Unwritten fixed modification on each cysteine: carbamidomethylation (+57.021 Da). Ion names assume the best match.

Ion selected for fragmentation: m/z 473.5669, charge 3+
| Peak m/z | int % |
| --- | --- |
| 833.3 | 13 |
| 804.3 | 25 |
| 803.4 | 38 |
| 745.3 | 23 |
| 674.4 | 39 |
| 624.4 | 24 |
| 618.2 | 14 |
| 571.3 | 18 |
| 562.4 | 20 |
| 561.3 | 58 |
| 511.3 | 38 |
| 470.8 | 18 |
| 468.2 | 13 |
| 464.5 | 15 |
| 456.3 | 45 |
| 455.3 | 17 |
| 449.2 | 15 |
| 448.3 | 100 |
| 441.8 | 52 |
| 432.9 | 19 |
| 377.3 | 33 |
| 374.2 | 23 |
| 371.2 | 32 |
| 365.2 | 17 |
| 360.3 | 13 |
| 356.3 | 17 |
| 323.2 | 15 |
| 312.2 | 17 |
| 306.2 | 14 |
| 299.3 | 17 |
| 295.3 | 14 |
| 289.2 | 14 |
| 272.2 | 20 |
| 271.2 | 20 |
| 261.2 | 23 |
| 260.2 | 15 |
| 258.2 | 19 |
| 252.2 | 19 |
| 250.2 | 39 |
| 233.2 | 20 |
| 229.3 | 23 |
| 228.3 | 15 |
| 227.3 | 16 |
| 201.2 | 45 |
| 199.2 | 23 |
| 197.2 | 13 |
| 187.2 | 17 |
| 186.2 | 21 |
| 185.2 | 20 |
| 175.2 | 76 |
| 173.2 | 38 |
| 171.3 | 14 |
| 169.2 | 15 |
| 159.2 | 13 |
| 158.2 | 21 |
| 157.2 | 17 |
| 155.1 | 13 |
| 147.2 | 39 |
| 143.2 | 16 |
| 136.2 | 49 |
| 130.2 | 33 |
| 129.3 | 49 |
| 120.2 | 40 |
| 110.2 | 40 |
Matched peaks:
H immonium 110.2
Y immonium 136.2
y1-H2O 157.2
y1 175.2
a2 250.2
b2-H2O 260.2
b2-NH3 261.2
y2 306.2
y3-NH3 360.3
b3 365.2
y3 377.3
y4 448.3
y4 iso1 449.2
y8²⁺ 470.8
y5 561.3
y5 iso1 562.4
y10²⁺ 571.3
y6 674.4
b6 745.3
y7 803.4
y7 iso1 804.3
ID: NYSNHELIAAMR, probability 0.99
Modified residues: none
Formula: C60H95N19O19S
Calculated mass: 1417.6772 Da
Precursor error: +1.2 ppm
Explained intensity: 41%
Backbone bonds with an ion: 10 of 11
Species: Salmonella phage
Precursor neutral mass: 1417.679 Da

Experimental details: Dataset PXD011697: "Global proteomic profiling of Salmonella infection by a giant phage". This sample is of Salmonella phage SPN3US origin. Experimental condition: material: cells; medium: M9CA medium with glucose. enzyme=trypsin. Note that the instrument was Orbitrap Fusion Lumos. MS2 resolution: low (0.5 m/z tolerance).